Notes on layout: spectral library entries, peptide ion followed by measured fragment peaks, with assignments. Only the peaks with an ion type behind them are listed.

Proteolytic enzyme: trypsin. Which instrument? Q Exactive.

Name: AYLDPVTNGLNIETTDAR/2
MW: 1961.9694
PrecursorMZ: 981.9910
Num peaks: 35
136.075 106 imm Y
169.134 145 internal PV-CO
175.119 49 y1
197.129 61 internal PV
207.113 306 a2
213.087 11 internal DP
235.108 246 b2
246.156 287 y2
280.166 17 internal PVT-H2O
298.176 63 internal PVT
312.156 13 internal DPV
348.194 22 b3
361.184 11 y3
392.182 45 internal YLD
413.203 14 internal DPVT
463.220 64 b4
563.280 131 y5
674.309 13 y6-H2O
692.323 231 y6
805.405 102 y7
902.431 32 y8-NH3
919.451 267 y8
1032.528 100 y9
1089.557 358 y10
1186.574 26 y11-NH3
1203.596 436 y11
1286.624 23 y12-H2O
1287.618 67 y12-NH3
1304.642 780 y12
1403.704 107 y13
1483.751 121 b14-H2O
1484.729 30 b14-NH3
1500.764 999 y14
1598.779 17 y15-NH3
1615.784 181 y15
Reliability: 0.99

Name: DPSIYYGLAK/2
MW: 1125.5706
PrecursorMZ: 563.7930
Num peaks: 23
84.081 101 imm K-NH3
86.097 999 imm L/I
129.103 156 y1-H2O
130.087 74 y1-NH3
136.076 339 imm Y
147.113 129 y1
185.092 276 a2
195.077 62 b2-H2O
200.140 29 y2-H2O
201.123 63 y2-NH3
213.087 124 b2
218.150 120 y2
242.150 17 internal GLA
282.108 278 b3-H2O
300.119 159 b3
331.235 53 y3
334.176 92 internal YGL
384.156 149 internal YYG
388.255 175 y4
395.194 18 b4-H2O
551.319 198 y5
714.384 440 y6
914.499 250 y8
Reliability: 0.99

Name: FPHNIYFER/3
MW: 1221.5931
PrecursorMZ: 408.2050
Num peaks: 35
86.095 423 imm L/I
87.056 37 imm N
110.072 206 imm H
112.087 28 imm R-NH3
120.081 999 imm F
136.076 502 imm Y
158.092 34 y1-NH3
175.119 292 y1
207.124 34 internal PH-CO
217.133 11 a2
224.114 14 internal HN-CO
235.119 193 internal PH
248.619 13 b4^2
249.123 45 internal FE-CO
252.109 116 internal HN
277.118 36 internal FE
287.136 40 y2-NH3
304.161 93 y2
349.162 62 internal PHN
364.177 58 b3-H2O
365.193 32 internal HNI
382.188 57 b3
434.204 46 y3-NH3
451.231 458 y3
462.247 15 internal PHNI
479.205 45 b4-NH3
496.231 96 b4
581.317 20 a5
597.266 11 y4-NH3
609.315 30 b5
614.294 362 y4
727.377 114 y5
824.394 42 y6-NH3
841.421 393 y6
978.477 195 y7
Reliability: 0.99

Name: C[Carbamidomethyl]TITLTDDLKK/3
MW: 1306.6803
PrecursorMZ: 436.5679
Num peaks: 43
129.103 999 y1-H2O
130.087 128 y1-NH3
133.043 265 a1
147.113 185 y1
187.144 708 internal TI-CO
194.650 33 y3^2
197.129 91 internal TI-H2O
201.123 134 internal DL-CO
215.139 233 internal TI
229.118 19 internal DL
231.061 27 internal DD
234.091 249 a2
242.186 140 internal LK
244.075 251 b2-H2O
252.163 27 y4^2
257.198 62 y2-H2O
258.181 17 y2-NH3
262.086 335 b2
275.208 273 y2
298.176 40 internal TIT-H2O
309.677 21 y5^2
314.099 33 internal TDD-H2O
316.187 69 internal TIT
332.110 356 internal TDD
347.176 48 a3
357.159 266 b3-H2O
360.200 27 y6^2
375.170 193 b3
388.292 284 y3
445.195 110 internal LTDD
448.225 27 a4
458.207 407 b4-H2O
458.263 29 y8-H2O^2
476.218 254 b4
503.319 311 y4
600.338 50 y5-H2O
618.345 514 y5
701.384 65 y6-H2O
719.394 884 y6
814.469 78 y7-H2O
832.480 249 y7
915.516 88 y8-H2O
933.525 358 y8
Reliability: 0.99